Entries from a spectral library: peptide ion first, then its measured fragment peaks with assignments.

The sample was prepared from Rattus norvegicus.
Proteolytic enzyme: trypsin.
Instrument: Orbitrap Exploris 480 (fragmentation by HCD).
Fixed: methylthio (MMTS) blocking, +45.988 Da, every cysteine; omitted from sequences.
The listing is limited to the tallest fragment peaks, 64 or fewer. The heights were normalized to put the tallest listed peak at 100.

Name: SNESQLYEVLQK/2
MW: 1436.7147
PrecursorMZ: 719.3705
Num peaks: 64
110.071 29
115.050 7
120.081 13
129.102 30 y1-H2O
130.086 14 y1-NH3
136.076 15 Imm-Y
147.113 35 y1
157.061 13
174.087 10 a2
175.119 7
185.056 22 b2-NH3
202.082 100 b2
216.098 12 internal-SQ
233.165 7
242.150 10 internal-QL
244.093 10 internal-NE
245.096 19
257.162 8 y2-H2O
258.144 17 y2-NH3
275.172 23 y2
314.097 25 b3-NH3
327.129 9
331.125 41 b3
373.142 10
383.118 11
388.255 37 y3
392.180 7 internal-YEV
398.218 13
400.145 9 b4-H2O
401.130 13 b4-NH3
418.157 12 b4
487.324 26 y4
505.265 7 internal-LYEV
511.179 9
528.203 8 b5-H2O
546.212 9 b5
556.798 18
588.298 8
588.797 23
616.371 32 y5
633.320 16
642.273 7 b6-NH3
659.300 11 b6
686.881 16
687.353 16
687.844 12
710.846 7 precursor-NH3++
779.429 88 y6
805.365 28
892.513 68 y7
897.470 7
918.454 17
951.443 7
975.532 8
996.535 7
1003.547 16 y8-NH3
1020.573 36 y8
1065.524 17
1090.577 7 y9-NH3
1107.604 66 y9
1176.569 10
1193.580 19
1236.649 28 y10
1361.666 7
Confidence: 0.99

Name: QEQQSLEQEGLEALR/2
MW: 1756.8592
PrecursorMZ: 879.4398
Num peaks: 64
146.092 4
175.119 18 y1
212.103 4
230.113 7 a2
240.098 16 b2-H2O
241.080 11 b2-NH3
257.125 10 internal-QQ
258.108 18 b2
263.089 5
288.203 7 y2
359.240 19 y3
362.156 4
368.155 10 b3-H2O
369.140 24 b3-NH3
386.167 23 b3
389.239 6
488.283 14 y4
491.200 14
496.218 7 b4-H2O
497.198 14 b4-NH3
514.229 5 b4
518.281 4
549.193 4
566.220 18
567.214 6
583.245 5 b5-H2O
584.232 15 b5-NH3
586.278 3
601.253 4 b5
601.368 4 y5
604.280 5
658.388 36 y6
677.851 4 y12-H2O++
678.342 4 y12-NH3++
679.306 9
680.299 3
696.334 4 b6-H2O
697.314 6 b6-NH3
714.339 3 b6
733.360 5
741.877 14 y13-H2O++
751.382 4
787.430 26 y7
825.374 4 b7-H2O
826.357 5 b7-NH3
843.382 3 b7
861.432 8
861.918 18
870.431 100 precursor-H2O++
897.472 3 y8-H2O
898.455 7 y8-NH3
915.489 43 y8
1026.513 8 y9-H2O
1044.531 63 y9
1067.497 4
1157.619 30 y10
1226.641 5 y11-H2O
1227.625 4 y11-NH3
1230.561 6
1244.648 66 y11
1355.682 9 y12-NH3
1372.708 25 y12
1483.744 6 y13-NH3
1500.773 14 y13
Confidence: 0.99

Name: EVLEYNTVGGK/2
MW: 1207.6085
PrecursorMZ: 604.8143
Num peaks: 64
129.103 5 y1-H2O
136.076 4 Imm-Y
147.113 4 y1
156.102 3
183.113 23
185.165 2 internal-VL-CO
201.123 100 a2
204.133 6 y2
211.107 16 b2-H2O
213.160 3 internal-VL
215.139 16 internal-LE-CO
216.096 2 internal-NT
229.089 2
229.118 46 b2
243.134 32 internal-LE
261.156 35 y3
265.120 2
278.113 2 internal-YN
296.198 4
315.166 1 internal-NTV
324.192 19 b3-H2O
342.202 6 b3
360.224 15 y4
361.147 2
370.198 1
379.162 3 internal-YNT
406.196 2 internal-LEY
416.208 2
416.698 2
425.245 1
453.231 7 b4-H2O
460.223 2
461.273 15 y5
471.247 2 b4
472.183 3
473.239 2
481.752 2 y9-H2O++
490.196 4
490.758 3 y9++
491.259 3 y9++ iso1
508.200 2 internal-EYNT
557.299 2 y6-H2O
558.291 2 y6-NH3
575.315 31 y6
589.270 3
621.283 2
702.348 2
703.339 2
720.363 4 y7-H2O
721.357 5 y7-NH3
738.377 89 y7
813.387 2
831.392 2 b7-H2O
832.400 2
849.406 16 b7
849.597 1
867.421 68 y8
944.474 2
962.499 3 y9-H2O
963.491 2 y9-NH3
980.505 71 y9
981.251 2
1079.583 2 y10
1096.495 2
Confidence: 0.99

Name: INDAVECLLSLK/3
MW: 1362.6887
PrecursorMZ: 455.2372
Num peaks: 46
110.072 23
111.684 13
120.081 100
122.009 58
129.103 36 y1-H2O
130.050 14
130.066 21
130.086 28 y1-NH3
133.247 13
136.076 54
143.118 18
145.098 15
147.112 72 y1
159.092 23
173.129 19
175.119 24
199.180 35
204.393 13
228.136 27 b2
230.077 22 internal-ND
233.165 37
235.092 15
244.167 15
245.713 13
260.198 28 y2
301.114 65 internal-NDA
324.681 36
329.224 16 y3-H2O
343.162 42 b3
347.227 83 y3
400.180 26
414.200 71 b4
415.307 15
426.180 20
460.313 91 y4
513.270 27 b5
573.398 32 y5
642.317 17 b6
643.259 14
647.353 25
648.356 30
722.392 75 y6
851.439 37 y7
867.937 14
1000.228 14
1022.145 15
Confidence: 0.99

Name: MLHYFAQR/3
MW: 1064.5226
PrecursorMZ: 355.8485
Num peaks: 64
110.071 91 Imm-H
112.087 8 Imm-R-NH3
115.087 20
120.081 81 Imm-F
127.087 9
129.102 32
130.086 17
136.076 53 Imm-Y
143.118 18
145.097 69
147.113 26
157.134 15
166.061 15
173.092 20
175.119 47 y1
185.165 13
186.123 11
197.129 15
199.181 23
218.121 17
223.155 14
229.155 10
231.111 10
233.133 11
234.125 8
235.121 7
249.124 9
251.151 29
253.094 7
260.197 10
274.645 24
286.146 8
288.203 16
298.668 10
303.177 12 y2
324.197 20
334.186 7
334.677 100
338.181 14
374.213 32 y3
381.224 12
391.220 28
401.288 9
411.204 25 y6++
413.216 8
416.262 26
435.231 23
447.762 14
451.264 16
481.288 11
483.279 16
497.247 10
498.342 12
521.281 21 y4
531.289 44
548.284 20
571.281 12
574.334 21
610.329 8
668.348 60
684.346 40 y5
712.342 14
781.428 11
825.426 8
Confidence: 0.99

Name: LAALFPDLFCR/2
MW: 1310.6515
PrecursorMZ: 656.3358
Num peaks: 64
110.072 3
120.081 24 Imm-F
129.103 3
133.061 10
136.076 7
143.118 2
147.113 2
157.134 20 a2
159.092 2
171.113 2
173.056 3
173.129 4
175.119 6 y1
183.150 3
185.129 46 b2
185.165 4
190.082 3
199.180 2
201.123 4
211.144 6
213.087 2 internal-PD
213.160 3
227.176 2
233.164 4 internal-LF-CO
235.111 3
235.145 3
245.130 2 internal-FP
247.104 5
256.166 54 b3
261.160 6 internal-LF
263.141 3
284.160 2
287.176 3
298.214 2
324.234 2
326.171 2 internal-PDL
332.197 8 internal-ALF
341.256 10 a4
358.214 5 internal-LFP
360.191 4
369.250 8 b4
374.243 2
375.241 5
398.678 12 y6++
403.234 10 internal-AALF
431.228 2
445.280 3
471.298 3
472.212 6 y7++
488.323 3 a5
502.263 2
516.320 2 b5
584.268 19 y4
697.355 2
699.296 4 y5
779.329 3 y6-NH3
796.348 100 y6
810.424 2
926.397 2 y7-NH3
943.417 51 y7
1056.508 20 y8
1058.527 3
1127.538 18 y9
1198.576 5 y10
Confidence: 0.99